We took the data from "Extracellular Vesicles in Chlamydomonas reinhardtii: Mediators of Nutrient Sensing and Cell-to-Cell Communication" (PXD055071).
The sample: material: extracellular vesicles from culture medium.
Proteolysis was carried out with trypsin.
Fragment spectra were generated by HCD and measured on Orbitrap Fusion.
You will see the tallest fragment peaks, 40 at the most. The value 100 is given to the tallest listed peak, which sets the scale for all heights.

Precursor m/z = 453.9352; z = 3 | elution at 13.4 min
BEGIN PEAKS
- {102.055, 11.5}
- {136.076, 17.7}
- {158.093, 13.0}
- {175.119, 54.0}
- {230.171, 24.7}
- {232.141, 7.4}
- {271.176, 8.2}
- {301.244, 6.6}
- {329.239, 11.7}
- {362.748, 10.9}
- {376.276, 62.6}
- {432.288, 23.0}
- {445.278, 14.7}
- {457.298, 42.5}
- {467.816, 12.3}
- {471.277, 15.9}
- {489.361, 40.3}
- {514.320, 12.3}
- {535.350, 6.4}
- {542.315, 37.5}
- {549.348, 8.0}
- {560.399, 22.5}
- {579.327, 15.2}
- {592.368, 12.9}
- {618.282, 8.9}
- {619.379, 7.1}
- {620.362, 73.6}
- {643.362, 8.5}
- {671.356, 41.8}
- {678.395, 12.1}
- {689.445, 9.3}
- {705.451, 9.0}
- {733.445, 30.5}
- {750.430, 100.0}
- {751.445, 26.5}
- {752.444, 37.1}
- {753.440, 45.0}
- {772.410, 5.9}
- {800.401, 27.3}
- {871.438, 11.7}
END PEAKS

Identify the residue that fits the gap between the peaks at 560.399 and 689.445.
With a residue mass of 129.043, glutamate (E) matches the gap of 129.046.

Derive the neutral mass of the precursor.
A neutral mass of 1358.784 Da follows from (m/z − 1.00728) × 3.

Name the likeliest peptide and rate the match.
[TMT6plex]-GPSAEEAIK[TMT6plex]
Probability correct: 99%

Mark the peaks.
[(376.276, "y1"), (489.361, "y2"), (560.399, "y3"), (689.445, "y4"), (471.277, "b3"), (542.315, "b4"), (671.356, "b5"), (800.401, "b6"), (871.438, "b7"), (514.320, "a4"), (643.362, "a5"), (772.410, "a6"), (102.055, "immonium E"), (230.171, "cleaved tag")]

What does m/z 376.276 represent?
Ion y1 is the peak at m/z 376.276: the last residue (K), charge 1+.

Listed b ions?
b3, b4, b5, b6 and b7.

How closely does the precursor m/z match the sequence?
Theoretical m/z = 453.9343, thus error = +1.9 ppm.